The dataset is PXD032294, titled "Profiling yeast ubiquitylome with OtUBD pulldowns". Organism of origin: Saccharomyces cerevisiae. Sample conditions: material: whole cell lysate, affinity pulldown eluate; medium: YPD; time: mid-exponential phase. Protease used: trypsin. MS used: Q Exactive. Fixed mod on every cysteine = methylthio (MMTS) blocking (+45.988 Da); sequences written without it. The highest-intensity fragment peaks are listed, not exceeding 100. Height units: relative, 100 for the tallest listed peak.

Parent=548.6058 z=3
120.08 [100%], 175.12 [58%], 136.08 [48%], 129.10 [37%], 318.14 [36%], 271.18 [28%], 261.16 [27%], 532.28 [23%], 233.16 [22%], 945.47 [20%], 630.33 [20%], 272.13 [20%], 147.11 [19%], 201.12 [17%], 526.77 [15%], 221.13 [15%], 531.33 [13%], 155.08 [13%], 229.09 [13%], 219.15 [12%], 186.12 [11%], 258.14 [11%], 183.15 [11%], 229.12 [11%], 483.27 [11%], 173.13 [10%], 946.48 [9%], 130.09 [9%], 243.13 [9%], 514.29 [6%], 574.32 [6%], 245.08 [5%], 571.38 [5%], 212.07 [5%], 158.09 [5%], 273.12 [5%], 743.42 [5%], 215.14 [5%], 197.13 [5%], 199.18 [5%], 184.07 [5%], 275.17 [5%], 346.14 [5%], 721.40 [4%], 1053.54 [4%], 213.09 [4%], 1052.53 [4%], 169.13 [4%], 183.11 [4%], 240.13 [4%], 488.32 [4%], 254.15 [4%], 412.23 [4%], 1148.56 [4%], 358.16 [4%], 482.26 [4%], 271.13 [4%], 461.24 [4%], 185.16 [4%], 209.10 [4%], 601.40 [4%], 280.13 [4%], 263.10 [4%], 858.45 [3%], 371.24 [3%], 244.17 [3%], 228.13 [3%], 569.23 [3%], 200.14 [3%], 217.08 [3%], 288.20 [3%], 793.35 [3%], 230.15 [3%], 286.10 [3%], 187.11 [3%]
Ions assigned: [(147.11, "y1+ +K"), (275.17, "y2+ +Q"), (412.23, "y3+ +H"), (483.27, "y4+ +A"), (630.33, "y5+ +F"), (743.42, "y6+ +I"), (858.45, "y7+ +D"), (945.47, "y8+ +S"), (229.09, "b2+ +NN"), (129.10, "y1-H2O+"), (130.09, "y1-NH3+"), (258.14, "y2-NH3+"), (212.07, "b2-NH3+"), (358.16, "int. LDE"), (120.08, "Imm-F")]
Interpretation: NNLDEISDIFAHQK (99%)
Formula: C71H110N20O25 | Calculated monoisotopic mass: 1642.7951 Da | Intensity explained: 32% | Bond coverage: 9 of 13 | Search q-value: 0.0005 | From protein: Inhibitory regulator protein IRA2 (IRA2, P19158) | Measured neutral mass: 1642.796 Da | Stretches of unproven order: L3-I6